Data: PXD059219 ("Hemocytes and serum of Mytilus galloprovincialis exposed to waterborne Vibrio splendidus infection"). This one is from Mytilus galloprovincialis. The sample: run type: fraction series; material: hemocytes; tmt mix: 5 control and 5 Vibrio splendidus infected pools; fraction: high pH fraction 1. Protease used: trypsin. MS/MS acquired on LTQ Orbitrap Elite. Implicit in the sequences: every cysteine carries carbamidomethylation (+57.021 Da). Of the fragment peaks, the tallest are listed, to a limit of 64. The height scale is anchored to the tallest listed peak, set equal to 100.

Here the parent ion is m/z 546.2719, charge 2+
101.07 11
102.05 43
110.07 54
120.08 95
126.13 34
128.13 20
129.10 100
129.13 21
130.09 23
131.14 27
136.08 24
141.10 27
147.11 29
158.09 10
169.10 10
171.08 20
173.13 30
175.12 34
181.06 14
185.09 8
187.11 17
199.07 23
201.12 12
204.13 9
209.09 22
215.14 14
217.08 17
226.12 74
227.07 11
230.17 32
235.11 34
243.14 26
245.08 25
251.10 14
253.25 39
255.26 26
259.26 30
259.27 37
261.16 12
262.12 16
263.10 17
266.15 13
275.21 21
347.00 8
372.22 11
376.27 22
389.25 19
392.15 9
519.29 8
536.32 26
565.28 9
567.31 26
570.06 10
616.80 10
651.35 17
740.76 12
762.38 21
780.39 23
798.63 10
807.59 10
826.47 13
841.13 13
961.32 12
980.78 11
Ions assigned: y1 +K (147.11) | y2 +K (275.21) | y3 +N (389.25) | y4 +F (536.32) | y5 +D (651.35) | y6 +E (780.39) | b2 +(pyro)-QS (199.07) | y1-18 (129.10) | y1-17 (130.09) | y3-17 (372.22) | y4-17 (519.29) | y6-18 (762.38) | b2-18 (181.06) | a2 (171.08) | internal EDF (392.15) | Imm-Q (101.07) | Imm-E (102.05) | Imm-F (120.08)
Peptide matches:
1. (pyro)-QSIEDFNKK (99%)
Modifications: cyclisation to pyroglutamate on the N-terminus
Mass error: -0.2 ppm
Explained intensity: 35%
Observed mass: 1090.529 Da
Order taken from the database: Q1-S2